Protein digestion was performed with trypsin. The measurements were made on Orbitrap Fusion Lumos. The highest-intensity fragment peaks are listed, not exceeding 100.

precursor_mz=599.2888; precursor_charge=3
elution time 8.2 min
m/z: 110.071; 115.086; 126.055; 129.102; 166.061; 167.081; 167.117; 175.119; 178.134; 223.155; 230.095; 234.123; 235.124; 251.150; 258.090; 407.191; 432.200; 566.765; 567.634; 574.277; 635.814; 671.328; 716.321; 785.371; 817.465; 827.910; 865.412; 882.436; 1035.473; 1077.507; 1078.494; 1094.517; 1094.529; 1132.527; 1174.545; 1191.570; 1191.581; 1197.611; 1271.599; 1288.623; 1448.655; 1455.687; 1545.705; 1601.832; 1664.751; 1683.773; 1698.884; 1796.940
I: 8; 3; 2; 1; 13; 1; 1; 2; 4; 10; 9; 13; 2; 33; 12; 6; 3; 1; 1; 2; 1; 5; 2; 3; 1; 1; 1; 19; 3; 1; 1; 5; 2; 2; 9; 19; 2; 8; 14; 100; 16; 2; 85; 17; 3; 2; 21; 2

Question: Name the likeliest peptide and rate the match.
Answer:
1. LHPC[Carbamidomethyl]PPPDFFRPC[Carbamidomethyl]R - 0.99

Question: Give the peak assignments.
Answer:
| m/z | ion |
|---|---|
| 1288.623 | y10 |
| 1545.705 | y12 |
| 251.150 | b2 |
| 882.436 | y6 |
| 1191.570 | y9 |
| 1448.655 | y11 |
| 1271.599 | y10-17 |
| 258.090 | internal PC[Carbamidomethyl] |
| 223.155 | a2 |
| 1174.545 | y9-17 |
| 230.095 | internal PC[Carbamidomethyl]-28 |
| 110.071 | imm H |
| 407.191 | internal PPPD |
| 1094.517 | y8 |
| 432.200 | y3 |
| 1664.751 | y13-18 |
| 175.119 | y1 |
| 716.321 | y11-17^2 |
| 865.412 | y6-17 |
| 635.814 | y10-18^2 |